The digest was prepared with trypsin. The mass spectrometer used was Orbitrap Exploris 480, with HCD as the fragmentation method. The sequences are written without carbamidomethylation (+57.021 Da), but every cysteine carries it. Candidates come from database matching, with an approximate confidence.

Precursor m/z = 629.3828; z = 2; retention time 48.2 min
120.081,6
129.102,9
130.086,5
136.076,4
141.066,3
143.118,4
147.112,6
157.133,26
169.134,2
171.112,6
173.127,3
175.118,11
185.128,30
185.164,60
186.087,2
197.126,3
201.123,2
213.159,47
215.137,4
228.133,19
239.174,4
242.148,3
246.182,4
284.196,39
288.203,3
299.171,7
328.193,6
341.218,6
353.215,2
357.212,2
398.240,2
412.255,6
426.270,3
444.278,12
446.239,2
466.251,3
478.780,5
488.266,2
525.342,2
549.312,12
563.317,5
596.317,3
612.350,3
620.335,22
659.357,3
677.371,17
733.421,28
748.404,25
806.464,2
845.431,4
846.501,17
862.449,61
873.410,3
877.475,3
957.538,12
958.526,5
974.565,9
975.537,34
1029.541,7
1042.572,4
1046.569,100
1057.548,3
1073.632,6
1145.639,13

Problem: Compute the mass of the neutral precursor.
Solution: The expression (m/z − 1.00728) × 2 evaluates to 1256.751 Da.

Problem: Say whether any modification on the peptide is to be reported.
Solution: No, nothing to report.

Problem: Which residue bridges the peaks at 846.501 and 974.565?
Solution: The distance between the peaks is 128.064, which fits the residue mass of glutamine (Q), 128.059.

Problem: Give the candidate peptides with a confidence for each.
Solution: ALVQIIGPYGVK
P(correct): 0.99

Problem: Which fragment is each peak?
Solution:
m/z 129.102: y1-H2O
m/z 130.086: y1-NH3
m/z 136.076: imm(Y)
m/z 147.112: y1
m/z 157.133: a2
m/z 185.128: b2
m/z 246.182: y2
m/z 284.196: b3
m/z 341.218: internal-LVQ
m/z 412.255: b4
m/z 525.342: b5
m/z 563.317: y5
m/z 620.335: y6
m/z 733.421: y7
m/z 846.501: y8
m/z 957.538: y9-NH3
m/z 974.565: y9
m/z 1073.632: y10

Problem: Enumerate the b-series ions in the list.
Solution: b2, b3, b4 and b5.

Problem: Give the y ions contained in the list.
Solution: y1, y2, y5, y6, y7, y8, y9 and y10.

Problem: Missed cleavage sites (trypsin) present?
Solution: None were missed.